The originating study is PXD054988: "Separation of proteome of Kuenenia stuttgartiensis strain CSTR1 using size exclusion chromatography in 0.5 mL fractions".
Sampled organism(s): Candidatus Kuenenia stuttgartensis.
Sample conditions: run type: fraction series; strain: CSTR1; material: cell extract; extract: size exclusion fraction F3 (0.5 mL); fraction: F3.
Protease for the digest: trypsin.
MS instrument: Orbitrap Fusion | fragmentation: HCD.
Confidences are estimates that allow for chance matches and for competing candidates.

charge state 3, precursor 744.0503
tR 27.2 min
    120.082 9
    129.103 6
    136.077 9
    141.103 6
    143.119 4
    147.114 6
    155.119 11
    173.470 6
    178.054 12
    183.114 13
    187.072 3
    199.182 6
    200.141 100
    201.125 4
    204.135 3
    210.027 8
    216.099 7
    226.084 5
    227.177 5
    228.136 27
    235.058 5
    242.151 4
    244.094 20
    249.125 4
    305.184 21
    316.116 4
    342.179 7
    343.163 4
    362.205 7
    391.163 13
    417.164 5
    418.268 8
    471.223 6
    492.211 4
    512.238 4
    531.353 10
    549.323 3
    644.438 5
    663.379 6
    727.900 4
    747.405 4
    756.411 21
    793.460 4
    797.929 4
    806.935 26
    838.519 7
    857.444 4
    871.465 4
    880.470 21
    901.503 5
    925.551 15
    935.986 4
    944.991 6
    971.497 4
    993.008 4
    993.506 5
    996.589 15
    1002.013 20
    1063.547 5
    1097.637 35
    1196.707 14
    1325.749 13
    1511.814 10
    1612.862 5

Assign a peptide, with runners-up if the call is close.
* NINEFTGEEVTASH(cam)ILIGTK 0.90

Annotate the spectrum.
120.082 imm. F
129.103 y1-H2O
147.114 y1
187.072 GE internal
199.182 IL-CO internal
200.141 a2
201.125 y4-NH3++
216.099 NE-CO internal
226.084 NE-H2O internal
227.177 IL internal
228.136 b2
244.094 NE internal
249.125 FT internal
305.184 y3
316.116 GEE internal
342.179 b3
391.163 NEF internal
417.164 TGEE internal
418.268 y4
471.223 b4
492.211 NEFT internal
531.353 y5
549.323 y10++
644.438 y6
663.379 y12++
727.900 y13++
747.405 y14-H2O++
756.411 y14++
797.929 y15-H2O++
806.935 y15++
838.519 y7
871.465 y16-H2O++
880.470 y16++
925.551 y8
935.986 y17-H2O++
944.991 y17++
993.008 y18-H2O++
993.506 y18-NH3++
996.589 y9
1002.013 y18++
1097.637 y10
1196.707 y11
1325.749 y12
1511.814 y14
1612.862 y15

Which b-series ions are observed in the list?
b2, b3 and b4.

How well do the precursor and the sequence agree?
Calculation gives m/z 744.0499, hence an error of +0.6 ppm.